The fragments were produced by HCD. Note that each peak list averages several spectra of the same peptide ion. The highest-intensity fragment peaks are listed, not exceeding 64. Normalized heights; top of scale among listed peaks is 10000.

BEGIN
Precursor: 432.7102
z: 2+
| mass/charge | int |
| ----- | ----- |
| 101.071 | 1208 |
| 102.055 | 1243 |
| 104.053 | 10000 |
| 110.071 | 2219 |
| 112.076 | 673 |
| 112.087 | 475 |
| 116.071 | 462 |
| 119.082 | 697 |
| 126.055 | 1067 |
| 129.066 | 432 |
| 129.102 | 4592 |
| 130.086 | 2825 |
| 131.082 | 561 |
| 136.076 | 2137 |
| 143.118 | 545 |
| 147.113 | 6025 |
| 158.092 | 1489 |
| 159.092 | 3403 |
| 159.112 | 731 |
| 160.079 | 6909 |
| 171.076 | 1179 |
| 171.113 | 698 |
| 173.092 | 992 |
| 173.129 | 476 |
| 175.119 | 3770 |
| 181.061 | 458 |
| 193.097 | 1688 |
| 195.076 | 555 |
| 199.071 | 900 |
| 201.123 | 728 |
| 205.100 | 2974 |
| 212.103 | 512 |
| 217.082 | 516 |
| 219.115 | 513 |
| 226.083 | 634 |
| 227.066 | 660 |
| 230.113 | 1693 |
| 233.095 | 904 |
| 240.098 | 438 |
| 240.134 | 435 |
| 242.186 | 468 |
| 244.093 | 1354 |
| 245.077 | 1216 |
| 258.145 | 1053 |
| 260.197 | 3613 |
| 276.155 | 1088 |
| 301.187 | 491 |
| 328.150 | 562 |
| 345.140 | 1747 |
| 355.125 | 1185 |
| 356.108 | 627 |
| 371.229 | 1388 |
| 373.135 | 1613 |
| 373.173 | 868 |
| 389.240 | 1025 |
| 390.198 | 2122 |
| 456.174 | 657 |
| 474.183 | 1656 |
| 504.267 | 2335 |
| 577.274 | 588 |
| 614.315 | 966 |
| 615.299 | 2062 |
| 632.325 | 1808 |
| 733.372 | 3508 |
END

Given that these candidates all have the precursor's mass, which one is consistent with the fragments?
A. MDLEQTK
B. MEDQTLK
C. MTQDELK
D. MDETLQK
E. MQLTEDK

The answer is C. b and y ions matched to peaks: 2 for A, 3 for B, 7 for C, 2 for D and 2 for E.

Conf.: 99%
Matched peaks:
mz,ion
101.071,imm. Q
102.055,imm. E
104.053,imm. M
129.102,y1-18
130.086,y1-17
147.113,y1
205.100,a2
233.095,b2
242.186,y2-18
260.197,y2
345.140,internal-TQD
355.125,internal-QDE-18
371.229,y3-18
373.135,internal-QDE
389.240,y3
474.183,internal-TQDE
504.267,y4
614.315,y5-18
615.299,y5-17
632.325,y5
733.372,y6